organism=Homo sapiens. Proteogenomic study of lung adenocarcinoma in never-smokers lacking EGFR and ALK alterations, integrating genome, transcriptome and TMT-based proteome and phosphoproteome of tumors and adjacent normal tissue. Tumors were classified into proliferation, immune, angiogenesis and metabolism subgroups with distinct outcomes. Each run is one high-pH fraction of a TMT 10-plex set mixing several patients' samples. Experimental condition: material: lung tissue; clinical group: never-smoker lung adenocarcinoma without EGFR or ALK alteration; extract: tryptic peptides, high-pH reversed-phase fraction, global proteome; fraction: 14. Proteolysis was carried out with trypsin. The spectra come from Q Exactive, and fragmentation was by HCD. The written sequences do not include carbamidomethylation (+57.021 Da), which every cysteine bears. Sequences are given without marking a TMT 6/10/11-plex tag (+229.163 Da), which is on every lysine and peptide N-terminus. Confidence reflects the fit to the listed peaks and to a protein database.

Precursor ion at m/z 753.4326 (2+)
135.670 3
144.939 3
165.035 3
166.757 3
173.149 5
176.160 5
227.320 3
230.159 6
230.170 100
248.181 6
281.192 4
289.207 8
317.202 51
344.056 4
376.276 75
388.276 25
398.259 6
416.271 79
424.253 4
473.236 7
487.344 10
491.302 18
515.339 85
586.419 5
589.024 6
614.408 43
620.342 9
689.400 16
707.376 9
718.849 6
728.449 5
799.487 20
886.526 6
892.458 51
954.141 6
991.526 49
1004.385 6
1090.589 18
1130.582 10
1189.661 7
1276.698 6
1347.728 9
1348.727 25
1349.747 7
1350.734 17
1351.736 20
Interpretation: SVVVGGASEDK
Posterior probability: 99%
Modifications: only the fixed ones; Elemental formula: C59[13C]8H114N14[15N]2O22; Cleavages seen: 9 of 10; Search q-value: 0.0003; Protein: Cadherin EGF LAG seven-pass G-type receptor 1 (CELSR1, Q9NYQ6); Position in protein: 1820-1830; Measured neutral mass: 1504.851 Da
Annotation:
135.670 3 ?
144.939 3 ?
165.035 3 ?
166.757 3 ?
173.149 5 ?
176.160 5 ?
227.320 3 ?
230.159 6 ?
230.170 100 intact tag
248.181 6 ?
281.192 4 ?
289.207 8 a1
317.202 51 b1
344.056 4 ?
376.276 75 y1
388.276 25 a2
398.259 6 b2-18
416.271 79 b2
424.253 4 ?
473.236 7 ?
487.344 10 a3
491.302 18 y2
515.339 85 b3
586.419 5 ?
589.024 6 ?
614.408 43 b4
620.342 9 y3
689.400 16 ?
707.376 9 y4
718.849 6 ?
728.449 5 b6
799.487 20 b7
886.526 6 b8
892.458 51 y7
954.141 6 ?
991.526 49 y8
1004.385 6 ?
1090.589 18 y9
1130.582 10 b10
1189.661 7 y10
1276.698 6 ?
1347.728 9 ?
1348.727 25 ?
1349.747 7 ?
1350.734 17 ?
1351.736 20 ?